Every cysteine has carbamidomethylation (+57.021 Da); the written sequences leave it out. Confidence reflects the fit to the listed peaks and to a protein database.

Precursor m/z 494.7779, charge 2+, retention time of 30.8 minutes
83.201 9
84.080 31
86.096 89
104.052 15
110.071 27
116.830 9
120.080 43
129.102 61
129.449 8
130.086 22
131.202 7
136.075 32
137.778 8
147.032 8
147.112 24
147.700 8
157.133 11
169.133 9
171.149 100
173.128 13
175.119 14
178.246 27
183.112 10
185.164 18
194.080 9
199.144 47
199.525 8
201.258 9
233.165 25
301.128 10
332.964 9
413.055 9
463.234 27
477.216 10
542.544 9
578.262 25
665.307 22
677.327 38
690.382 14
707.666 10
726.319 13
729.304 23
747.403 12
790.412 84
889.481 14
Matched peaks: 171.149 a2 | 86.096 imm(L/I) | 790.412 y7 | 129.102 y1-H2O | 199.144 b2 | 677.327 y6 | 84.080 imm(K-NH3) | 463.234 y4 | 578.262 y5 | 147.112 y1 | 130.086 y1-NH3 | 889.481 y8
Sequence: VVLVDCGVK
Chance of being right: 0.99
Competing matches: none close
Modified residues: only the fixed ones
Molecular formula: C43H77N11O13S
Error: -1.1 ppm
Intensity explained: 54%
Cleavages seen: 6 of 8
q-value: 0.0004
Protein: Carbamoyl phosphate synthase small chain (carA, A0A2D3LLD8)
Location: 179-187
Residues whose order the peaks leave open: C6-V8

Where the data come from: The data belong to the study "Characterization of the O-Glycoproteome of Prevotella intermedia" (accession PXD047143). Source organism: Prevotella intermedia ATCC 25611 = DSM 20706. Sample conditions: strain: ATCC 25611. Digestion enzyme: trypsin. Spectra were acquired on Orbitrap Fusion Lumos.